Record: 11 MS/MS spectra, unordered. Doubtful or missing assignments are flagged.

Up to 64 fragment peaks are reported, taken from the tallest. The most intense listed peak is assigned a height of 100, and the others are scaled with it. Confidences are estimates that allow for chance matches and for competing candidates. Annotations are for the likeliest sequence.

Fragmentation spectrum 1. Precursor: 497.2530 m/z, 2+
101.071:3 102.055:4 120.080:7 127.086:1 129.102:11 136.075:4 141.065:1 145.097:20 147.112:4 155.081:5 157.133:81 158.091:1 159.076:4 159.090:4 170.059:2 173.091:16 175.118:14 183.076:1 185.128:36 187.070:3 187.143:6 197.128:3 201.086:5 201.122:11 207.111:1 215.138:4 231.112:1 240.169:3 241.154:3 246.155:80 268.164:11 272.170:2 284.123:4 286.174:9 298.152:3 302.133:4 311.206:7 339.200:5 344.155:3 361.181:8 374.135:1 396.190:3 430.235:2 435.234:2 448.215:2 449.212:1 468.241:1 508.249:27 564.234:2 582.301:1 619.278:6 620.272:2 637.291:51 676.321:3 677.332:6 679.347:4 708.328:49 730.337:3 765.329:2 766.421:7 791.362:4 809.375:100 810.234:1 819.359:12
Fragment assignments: 175.118 is y1 +R | 246.155 is y2 +A | 361.181 is y3 +D | 508.249 is y4 +F | 637.291 is y5 +E | 708.328 is y6 +A | 809.375 is y7 +T | 185.128 is b2 +AL | 286.174 is b3 +T | 158.091 is y1-NH3 | 344.155 is y3-NH3 | 619.278 is y5-H2O | 791.362 is y7-H2O | 396.190 is y7-H2O^2 | 268.164 is b3-H2O | 339.200 is b4-H2O | 468.241 is b5-H2O | 730.337 is b7-H2O | 157.133 is a2 | 145.097 is int. TA-CO | 155.081 is int. TA-H2O | 159.076 is int. DA-CO | 173.091 is int. TA | 183.076 is int. AE-H2O | 187.070 is int. DA | 187.143 is int. LT-CO | 197.128 is int. LT-H2O | 201.086 is int. AE | 215.138 is int. LT | 284.123 is int. TAE-H2O | 302.133 is int. TAE | 102.055 is imm E | 120.080 is imm F
Peptide matches: {"ALTAEFDAR": 0.99}
Precursor mass error: -1.3 ppm | Explained intensity: 84%

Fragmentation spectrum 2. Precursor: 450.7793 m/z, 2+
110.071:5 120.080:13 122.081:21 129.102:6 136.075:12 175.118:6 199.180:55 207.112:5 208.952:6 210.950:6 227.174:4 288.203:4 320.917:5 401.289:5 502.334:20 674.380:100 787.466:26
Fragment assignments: 175.118 is y1 +R | 288.203 is y2 +L | 401.289 is y3 +L | 502.334 is y4 +T | 674.380 is y6 +GD | 787.466 is y7 +L | 227.174 is b2 +LL | 199.180 is a2
Peptide matches: {"LLGDTLLR": 0.99}
Precursor mass error: +0.0 ppm | Explained intensity: 74%

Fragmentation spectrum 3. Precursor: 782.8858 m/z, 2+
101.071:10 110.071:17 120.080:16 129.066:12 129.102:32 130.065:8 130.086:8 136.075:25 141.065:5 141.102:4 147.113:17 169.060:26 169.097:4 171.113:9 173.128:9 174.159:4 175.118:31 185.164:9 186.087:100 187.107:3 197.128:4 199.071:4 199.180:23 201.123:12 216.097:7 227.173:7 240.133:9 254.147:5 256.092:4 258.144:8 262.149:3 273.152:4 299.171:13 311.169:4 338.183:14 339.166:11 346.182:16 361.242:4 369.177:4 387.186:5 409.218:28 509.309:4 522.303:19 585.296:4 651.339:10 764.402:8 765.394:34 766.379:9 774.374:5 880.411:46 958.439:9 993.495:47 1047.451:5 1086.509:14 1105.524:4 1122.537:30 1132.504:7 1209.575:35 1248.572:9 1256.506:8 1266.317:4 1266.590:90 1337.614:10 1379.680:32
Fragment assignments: 175.118 is y1 +R | 338.183 is y2 +Y | 409.218 is y3 +A | 522.303 is y4 +I | 651.339 is y5 +E | 765.394 is y6 +N | 880.411 is y7 +D | 993.495 is y8 +L | 1122.537 is y9 +E | 1209.575 is y10 +S | 1266.590 is y11 +G | 1379.680 is y12 +L | 186.087 is b2 +GQ | 299.171 is b3 +L | 1105.524 is y9-NH3 | 1248.572 is y11-H2O | 169.060 is b2-NH3 | 339.166 is b4-NH3 | 774.374 is precursor-NH3^2 | 171.113 is int. LG | 240.133 is int. LGS-H2O | 258.144 is int. LGS | 387.186 is int. LGSE | 101.071 is imm Q | 136.075 is imm Y
Peptide matches: {"GQLGSELDNEIAYR": 0.99}
Precursor mass error: +2.6 ppm | Explained intensity: 66%

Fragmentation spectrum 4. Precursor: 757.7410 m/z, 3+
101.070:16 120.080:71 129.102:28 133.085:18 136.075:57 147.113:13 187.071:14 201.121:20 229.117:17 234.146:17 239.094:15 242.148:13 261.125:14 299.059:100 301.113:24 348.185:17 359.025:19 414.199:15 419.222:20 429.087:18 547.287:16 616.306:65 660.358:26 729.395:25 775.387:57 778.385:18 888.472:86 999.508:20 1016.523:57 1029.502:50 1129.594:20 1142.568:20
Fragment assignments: 147.113 is y1 +K | 234.146 is y2 +S | 348.185 is y3 +N | 419.222 is y4 +A | 547.287 is y5 +Q | 660.358 is y6 +L | 775.387 is y7 +D | 888.472 is y8 +L | 1016.523 is y9 +Q | 1129.594 is y10 +I | 261.125 is b2 +M[+15.9949]I | 616.306 is b5 +NQL | 729.395 is b6 +I | 1029.502 is b9 +NAD | 1142.568 is b10 +L | 129.102 is y1-H2O | 999.508 is y9-NH3 | 187.071 is int. AD | 201.121 is int. DL-CO | 229.117 is int. DL | 242.148 is int. QL | 301.113 is int. NAD | 414.199 is int. INAD | 101.070 is imm Q
Peptide matches: {"M[+15.9949]INQLINADLIQLDLQANSK": 0.99}
Precursor mass error: +3.1 ppm | Explained intensity: 68%

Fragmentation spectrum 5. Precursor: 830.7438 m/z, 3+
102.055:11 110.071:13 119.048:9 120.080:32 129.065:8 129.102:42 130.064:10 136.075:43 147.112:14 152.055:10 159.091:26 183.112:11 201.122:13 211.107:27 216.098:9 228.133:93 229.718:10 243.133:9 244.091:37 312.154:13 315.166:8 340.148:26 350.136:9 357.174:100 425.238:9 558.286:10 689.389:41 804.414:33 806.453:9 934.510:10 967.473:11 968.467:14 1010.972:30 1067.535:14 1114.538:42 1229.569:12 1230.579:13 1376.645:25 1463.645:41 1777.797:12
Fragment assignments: 147.112 is y1 +K | 689.389 is y6 | 804.414 is y7 +D | 967.473 is y8 +Y | 1114.538 is y9 +F | 1229.569 is y10 +D | 1463.645 is y12 +SF | 1777.797 is y15 +SNI | 1010.972 is y18^2 +SGV | 228.133 is b2 +LN | 357.174 is b3 +E | 1376.645 is b13 | 129.102 is y1-H2O | 211.107 is b2-NH3 | 340.148 is b3-NH3 | 183.112 is int. IS-H2O | 201.122 is int. IS | 216.098 is int. NE-CO | 243.133 is int. EI | 244.091 is int. NE | 315.166 is int. SNI | 102.055 is imm E | 120.080 is imm F | 136.075 is imm Y | 1230.579 is y10 iso1
Peptide matches: {"LNEISGVSNISFDFYDTGRIDK": 0.90}
Precursor mass error: +0.9 ppm | Explained intensity: 81%

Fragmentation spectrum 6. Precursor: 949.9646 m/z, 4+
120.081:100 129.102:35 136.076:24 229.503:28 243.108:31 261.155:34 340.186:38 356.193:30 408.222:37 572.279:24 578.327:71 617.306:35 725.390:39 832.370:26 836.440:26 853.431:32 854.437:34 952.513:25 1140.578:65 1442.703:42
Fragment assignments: 261.155 is y2 +NK | 408.222 is y3 +F | 578.327 is y5 +GL | 725.390 is y6 +F | 952.513 is y8 +VQ | 1442.703 is y13 | 243.108 is b3 +GAN | 356.193 is b4 +L | 129.102 is y1-H2O | 836.440 is y7-NH3 | 572.279 is b6-H2O | 120.081 is imm F | 136.076 is imm Y
Peptide matches: {"GANLSFVNYSEGNTLVDLGAANFSNTSTVQFGLFNK": 0.60}

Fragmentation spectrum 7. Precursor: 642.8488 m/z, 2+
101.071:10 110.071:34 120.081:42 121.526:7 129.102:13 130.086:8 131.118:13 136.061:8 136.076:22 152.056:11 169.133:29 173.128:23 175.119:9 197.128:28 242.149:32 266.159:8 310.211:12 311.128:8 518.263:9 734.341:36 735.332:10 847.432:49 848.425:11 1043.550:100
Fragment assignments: 175.119 is y1 +R | 518.263 is y5 | 734.341 is y7 +SE | 847.432 is y8 +L | 1043.550 is y10 +PV | 242.149 is b2 +LQ | 169.133 is int. PV-CO | 197.128 is int. PV | 310.211 is int. PVL | 101.071 is imm Q
Peptide matches: {"LQPVLSEGQSAR": 0.90}
Precursor mass error: -0.2 ppm | Explained intensity: 59%

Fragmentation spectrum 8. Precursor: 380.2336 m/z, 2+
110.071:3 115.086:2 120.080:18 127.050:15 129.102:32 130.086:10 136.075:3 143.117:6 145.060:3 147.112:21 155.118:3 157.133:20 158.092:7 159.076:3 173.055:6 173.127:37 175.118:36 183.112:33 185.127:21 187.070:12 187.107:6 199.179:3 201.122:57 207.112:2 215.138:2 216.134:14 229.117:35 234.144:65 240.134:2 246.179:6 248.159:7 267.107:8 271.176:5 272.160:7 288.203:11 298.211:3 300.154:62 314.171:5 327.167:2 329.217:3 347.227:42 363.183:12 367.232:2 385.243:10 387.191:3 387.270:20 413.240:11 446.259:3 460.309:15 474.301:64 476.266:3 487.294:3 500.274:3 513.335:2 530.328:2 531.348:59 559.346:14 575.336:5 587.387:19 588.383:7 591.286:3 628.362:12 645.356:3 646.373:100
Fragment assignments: 147.112 is y1 +K | 234.144 is y2 +S | 347.227 is y3 +I | 460.309 is y4 +L | 531.348 is y5 +A | 646.373 is y6 +D | 229.117 is b2 +LD | 300.154 is b3 +A | 413.240 is b4 +L | 129.102 is y1-H2O | 130.086 is y1-NH3 | 216.134 is y2-H2O | 329.217 is y3-H2O | 513.335 is y5-H2O | 628.362 is y6-H2O | 201.122 is a2 | 272.160 is a3 | 385.243 is a4 | 157.133 is int. AL-CO | 159.076 is int. DA-CO | 185.127 is int. AL | 187.070 is int. DA | 298.211 is int. ALI
Peptide matches: {"LDALISK": 0.99}
Precursor mass error: -1.5 ppm | Explained intensity: 61%

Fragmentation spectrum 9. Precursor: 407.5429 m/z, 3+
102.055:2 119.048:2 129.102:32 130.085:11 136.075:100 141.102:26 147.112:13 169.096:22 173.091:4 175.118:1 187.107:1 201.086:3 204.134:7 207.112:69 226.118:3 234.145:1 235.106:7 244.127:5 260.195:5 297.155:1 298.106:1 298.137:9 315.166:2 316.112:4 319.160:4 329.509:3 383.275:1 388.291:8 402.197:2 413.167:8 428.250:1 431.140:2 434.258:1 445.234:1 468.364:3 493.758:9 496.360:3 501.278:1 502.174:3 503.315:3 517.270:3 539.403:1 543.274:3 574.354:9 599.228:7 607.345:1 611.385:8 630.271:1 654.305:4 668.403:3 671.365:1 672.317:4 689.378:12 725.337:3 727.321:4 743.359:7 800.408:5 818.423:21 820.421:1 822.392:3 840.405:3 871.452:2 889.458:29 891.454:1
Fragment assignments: 147.112 is y1 +K | 260.195 is y2 +L | 388.291 is y3 +K | 503.315 is y4 +D | 574.354 is y5 +A | 689.378 is y6 +D | 818.423 is y7 +E | 889.458 is y8 +A | 445.234 is y8^2 | 297.155 is y8^3 | 493.758 is y9^2 +P | 329.509 is y9^3 | 235.106 is b2 +AY | 129.102 is y1-H2O | 130.085 is y1-NH3 | 671.365 is y6-H2O | 800.408 is y7-H2O | 871.452 is y8-H2O | 207.112 is a2 | 141.102 is int. PA-CO | 169.096 is int. PA | 173.091 is int. AE-CO | 201.086 is int. AE | 244.127 is int. DK | 298.137 is int. PAE | 315.166 is int. ADK | 316.112 is int. AED | 413.167 is int. PAED | 428.250 is int. ADKL | 431.140 is int. EDAD | 599.228 is int. PAEDAD | 102.055 is imm E | 136.075 is imm Y
Peptide matches: {"AYPAEDADKLK": 0.99}
Precursor mass error: -1.3 ppm | Explained intensity: 83%

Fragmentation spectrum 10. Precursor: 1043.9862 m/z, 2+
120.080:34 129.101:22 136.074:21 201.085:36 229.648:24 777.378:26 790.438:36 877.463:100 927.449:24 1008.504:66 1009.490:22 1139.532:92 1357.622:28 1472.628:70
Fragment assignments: 790.438 is y8 | 877.463 is y9 +S | 1008.504 is y10 +M | 1139.532 is y11 +M | 1357.622 is y13 +SM | 1472.628 is y14 +D | 201.085 is int. AE
Peptide matches: {"IAAEMVDSMMMSGSVSAITR": 0.90}
Precursor mass error: +0.5 ppm | Explained intensity: 71%

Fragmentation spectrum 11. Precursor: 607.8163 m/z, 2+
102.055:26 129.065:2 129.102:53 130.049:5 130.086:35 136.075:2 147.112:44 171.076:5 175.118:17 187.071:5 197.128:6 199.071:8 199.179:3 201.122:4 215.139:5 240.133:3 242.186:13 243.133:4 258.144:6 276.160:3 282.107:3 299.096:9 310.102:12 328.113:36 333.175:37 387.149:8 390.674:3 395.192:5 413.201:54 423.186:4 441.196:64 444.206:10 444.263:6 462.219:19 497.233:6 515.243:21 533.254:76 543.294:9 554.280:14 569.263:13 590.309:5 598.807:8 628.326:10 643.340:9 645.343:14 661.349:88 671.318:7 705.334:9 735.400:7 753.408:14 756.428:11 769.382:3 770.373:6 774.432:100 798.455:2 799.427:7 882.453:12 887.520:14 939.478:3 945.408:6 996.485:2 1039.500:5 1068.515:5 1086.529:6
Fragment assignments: 147.112 is y1 +K | 333.175 is y3 +GE | 462.219 is y4 +E | 533.254 is y5 +A | 661.349 is y6 +K | 774.432 is y7 +L | 887.520 is y8 +I | 444.263 is y8^2 | 199.071 is b2 +[-17.0265]-QS | 328.113 is b3 +E | 441.196 is b4 +I | 554.280 is b5 +L | 753.408 is b7 +KA | 882.453 is b8 +E | 939.478 is b9 +G | 1068.515 is b10 +E | 129.102 is y1-H2O | 130.086 is y1-NH3 | 258.144 is y2-H2O | 444.206 is y4-H2O | 515.243 is y5-H2O | 643.340 is y6-H2O | 756.428 is y7-H2O | 543.294 is y10-H2O^2 | 310.102 is b3-H2O | 423.186 is b4-H2O | 735.400 is b7-H2O | 171.076 is a2 | 413.201 is a4 | 598.807 is precursor-H2O^2 | 187.071 is int. EG | 215.139 is int. EI-CO | 242.186 is int. LK | 243.133 is int. EI | 387.149 is int. AEGE | 102.055 is imm E
Peptide matches: {"[-17.0265]-QSEILKAEGEK": 0.99}
Precursor mass error: -0.8 ppm | Explained intensity: 84%

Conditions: The origin of the sample is Vibrio cholerae O1 biovar El Tor str. N16961. Sample details: material: cell lysate immunoprecipitate; genotype: wild type with SPA-tagged vcdP over-expression plasmid; treatment: anti-FLAG pull-down; medium: LB; time: mid-log phase. Protein cleavage by trypsin. Instrument: Q Exactive Plus (fragmentation by HCD).